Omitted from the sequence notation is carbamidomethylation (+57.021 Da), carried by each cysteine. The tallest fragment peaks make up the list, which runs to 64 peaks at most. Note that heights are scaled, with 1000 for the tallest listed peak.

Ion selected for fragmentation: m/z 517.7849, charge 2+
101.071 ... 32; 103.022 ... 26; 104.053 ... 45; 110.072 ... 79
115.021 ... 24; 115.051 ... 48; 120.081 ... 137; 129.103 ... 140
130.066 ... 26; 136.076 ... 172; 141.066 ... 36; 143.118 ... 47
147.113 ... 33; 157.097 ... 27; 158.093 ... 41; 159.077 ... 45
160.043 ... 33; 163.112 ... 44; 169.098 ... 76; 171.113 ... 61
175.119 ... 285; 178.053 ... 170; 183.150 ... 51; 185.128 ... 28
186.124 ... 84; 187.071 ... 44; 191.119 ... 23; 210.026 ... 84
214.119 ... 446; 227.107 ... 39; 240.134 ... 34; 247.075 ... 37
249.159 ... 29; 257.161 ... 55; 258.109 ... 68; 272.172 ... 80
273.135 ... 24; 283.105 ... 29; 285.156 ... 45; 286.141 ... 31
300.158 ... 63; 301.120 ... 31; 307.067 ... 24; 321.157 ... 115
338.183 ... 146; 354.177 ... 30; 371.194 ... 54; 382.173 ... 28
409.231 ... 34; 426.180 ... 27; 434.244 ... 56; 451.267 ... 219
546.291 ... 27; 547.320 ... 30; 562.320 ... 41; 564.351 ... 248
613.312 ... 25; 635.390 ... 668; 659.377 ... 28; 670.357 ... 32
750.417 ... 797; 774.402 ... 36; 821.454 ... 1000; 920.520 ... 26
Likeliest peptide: GGVADALLYR [99%]
Molecular formula: C46H75N13O14
Calculated monoisotopic mass: 1033.5556 Da
Bonds covered: 8 of 9
Species: Homo sapiens
Measured neutral mass: 1033.555 Da
Fragment annotation:
b2: 115.051
internal-GV-CO: 129.103
imm(Y): 136.076
internal-VA-CO: 143.118
internal-GV: 157.097
y1-NH3: 158.093
internal-AD-CO: 159.077
internal-VA: 171.113
y1: 175.119
internal-AL: 185.128
a3: 186.124
internal-AD: 187.071
b3: 214.119
a4: 257.161
internal-ADA: 258.109
b4: 285.156
internal-VAD: 286.141
internal-DAL: 300.158
y2-NH3: 321.157
y2: 338.183
internal-ADAL: 371.194
b5-H2O: 382.173
y3-NH3: 434.244
y3: 451.267
y4-NH3: 547.320
y4: 564.351
y5: 635.390
y6: 750.417
y7: 821.454
y8: 920.520

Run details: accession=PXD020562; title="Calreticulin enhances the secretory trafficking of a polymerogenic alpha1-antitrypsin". Sample organism: Homo sapiens. The sample: strain: Huh7.5; material: hepatoma cells; treatment: transfected with eYFP-ATZ; extract: GFP-Trap pull-down of eYFP-ATZ. The proteins underwent trypsin digestion. MS/MS fragmentation: HCD.